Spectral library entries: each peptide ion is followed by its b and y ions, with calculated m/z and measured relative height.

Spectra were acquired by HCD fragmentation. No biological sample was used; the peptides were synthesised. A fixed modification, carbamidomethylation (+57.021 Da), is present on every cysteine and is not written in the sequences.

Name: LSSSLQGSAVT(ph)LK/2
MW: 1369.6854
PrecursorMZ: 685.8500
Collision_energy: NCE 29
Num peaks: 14
147.113 32 y1
201.123 31 b2
260.197 23 y2
288.155 9 b3
375.187 19 b4
441.211 14 y3
488.271 9 b5
611.316 18 y5
616.330 10 b6
698.348 18 y6
755.370 100 y7
996.513 15 y9
1083.545 23 y10
1170.577 20 y11

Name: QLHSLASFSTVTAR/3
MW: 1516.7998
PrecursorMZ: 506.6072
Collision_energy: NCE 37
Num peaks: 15
175.119 47 y1
242.150 2 b2
246.156 11 y2
290.166 4 b5²⁺
347.204 81 y3
379.209 21 b3
446.272 82 y4
466.241 18 b4
547.320 73 y5
579.325 3 b5
634.352 100 y6
650.362 24 b6
737.394 17 b7
781.420 14 y7
868.452 13 y8

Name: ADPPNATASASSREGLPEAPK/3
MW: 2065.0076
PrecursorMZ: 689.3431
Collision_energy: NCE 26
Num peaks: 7
244.166 22 y2
621.328 11 y12²⁺
750.886 22 y15²⁺
786.405 11 y16²⁺
843.426 22 y17²⁺
891.953 100 y18²⁺
940.479 56 y19²⁺

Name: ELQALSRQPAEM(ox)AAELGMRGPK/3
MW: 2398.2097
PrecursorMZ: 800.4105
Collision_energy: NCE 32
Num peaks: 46
147.113 9 y1
243.134 34 b2
244.166 12 y2
301.187 13 y3
323.179 9 y6²⁺
371.193 38 b3
379.721 15 y7²⁺
442.230 31 b4
444.242 15 y8²⁺
457.288 7 y4
463.756 7 b8²⁺
479.761 18 y9²⁺
512.283 6 b9²⁺
515.279 13 y10²⁺
547.801 6 b10²⁺
555.314 9 b5
588.329 10 y5
588.797 19 y11²⁺
612.323 13 b11²⁺
645.350 100 y6
653.318 9 y12²⁺
685.840 13 b12²⁺
721.359 9 b13²⁺
737.363 18 y14²⁺
756.877 6 b14²⁺
758.434 71 y7
798.447 15 b7
879.443 12 y16²⁺
887.477 79 y8
906.451 12 b17²⁺
922.959 75 y17²⁺
926.505 47 b8
958.514 62 y9
971.972 6 b18²⁺
979.501 54 y18²⁺
1015.020 91 y19²⁺
1029.551 44 y10
1050.022 6 b19²⁺
1078.533 6 b20²⁺
1079.049 51 y20²⁺
1094.595 15 b10
1176.586 12 y11
1223.638 24 b11
1305.629 6 y12
1370.673 4 b12
1473.719 4 y14

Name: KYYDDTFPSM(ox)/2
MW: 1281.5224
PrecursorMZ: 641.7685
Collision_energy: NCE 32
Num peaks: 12
166.053 47 y1
253.085 48 y2
292.166 3 b2
350.138 100 y3
455.229 4 b3
497.206 6 y4
570.256 7 b4
685.283 7 b5
786.330 10 b6
933.399 26 b7
1030.452 1 b8
1117.484 2 b9

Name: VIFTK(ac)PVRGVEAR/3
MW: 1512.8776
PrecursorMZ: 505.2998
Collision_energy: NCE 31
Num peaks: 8
175.119 2 y1
213.160 6 b2
246.156 8 y2
442.259 5 y8²⁺
527.312 6 y9²⁺
577.836 18 y10²⁺
651.370 100 y11²⁺
707.912 9 y12²⁺